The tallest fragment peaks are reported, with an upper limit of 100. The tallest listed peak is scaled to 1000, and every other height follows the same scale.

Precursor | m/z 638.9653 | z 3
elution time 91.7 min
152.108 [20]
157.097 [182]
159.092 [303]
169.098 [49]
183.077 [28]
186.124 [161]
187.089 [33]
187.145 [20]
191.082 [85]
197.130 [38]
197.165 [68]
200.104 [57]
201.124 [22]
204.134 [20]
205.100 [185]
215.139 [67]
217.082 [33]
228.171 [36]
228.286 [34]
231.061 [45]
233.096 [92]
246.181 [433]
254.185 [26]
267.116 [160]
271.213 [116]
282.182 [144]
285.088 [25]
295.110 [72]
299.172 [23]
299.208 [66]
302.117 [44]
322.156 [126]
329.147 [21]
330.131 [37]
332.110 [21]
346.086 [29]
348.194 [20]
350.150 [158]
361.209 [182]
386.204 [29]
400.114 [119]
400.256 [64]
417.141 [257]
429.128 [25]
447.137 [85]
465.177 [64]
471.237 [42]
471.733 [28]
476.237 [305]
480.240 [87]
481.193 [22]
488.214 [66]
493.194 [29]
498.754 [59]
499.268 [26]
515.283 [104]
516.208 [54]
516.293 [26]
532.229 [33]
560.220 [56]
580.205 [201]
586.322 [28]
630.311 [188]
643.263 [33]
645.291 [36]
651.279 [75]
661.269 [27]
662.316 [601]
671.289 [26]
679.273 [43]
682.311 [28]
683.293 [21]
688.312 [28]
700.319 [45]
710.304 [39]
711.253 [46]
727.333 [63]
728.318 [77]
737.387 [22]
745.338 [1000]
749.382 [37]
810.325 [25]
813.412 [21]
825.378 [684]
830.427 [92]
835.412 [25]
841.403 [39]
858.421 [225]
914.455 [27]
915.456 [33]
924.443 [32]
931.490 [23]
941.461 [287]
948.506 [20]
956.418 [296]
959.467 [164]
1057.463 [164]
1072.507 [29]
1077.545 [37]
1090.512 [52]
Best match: K(cam)ITDDDLTMYWDDVK
Posterior probability: 75%
Also possible: (cam)-KITDDDLTMYWDDVK (confidence 15%)
Annotated peaks (top candidate): 159.092 = immonium W, 187.145 = int IT-CO, 197.130 = int IT-H2O, 205.100 = int TM-CO, 215.139 = int IT, 217.082 = int TD, 228.171 = y2-H2O, 231.061 = int DD, 233.096 = int TM, 246.181 = y2, 267.116 = int MY-CO, 271.213 = a2, 282.182 = b2-NH3, 295.110 = int MY, 299.208 = b2, 302.117 = int WD, 322.156 = int YW-CO, 330.131 = int DDV, 332.110 = int TDD, 346.086 = int DDD, 350.150 = int YW, 361.209 = y3, 400.256 = b3, 417.141 = int WDD, 447.137 = int TDDD, 465.177 = int YWD, 471.237 = b8-H2O²⁺, 476.237 = y4, 480.240 = b8²⁺, 481.193 = int MYW, 515.283 = b4, 516.208 = int WDDV, 580.205 = int YWDD, 630.311 = b5, 645.291 = y5-NH3, 662.316 = y5, 727.333 = b6-H2O, 745.338 = b6, 825.378 = y6, 830.427 = a7, 858.421 = b7, 941.461 = b8-H2O, 956.418 = y7, 959.467 = b8, 1057.463 = y8, 1072.507 = b9-H2O, 1090.512 = b9

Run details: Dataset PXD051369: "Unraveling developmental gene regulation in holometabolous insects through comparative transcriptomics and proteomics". organism=Bombyx mori. Recorded for this sample: material: whole animal; time: egg, freshly laid (white); stage: egg. The proteins had been digested by trypsin. Tandem mass spectra were obtained on Orbitrap Exploris 480 by means of HCD fragmentation.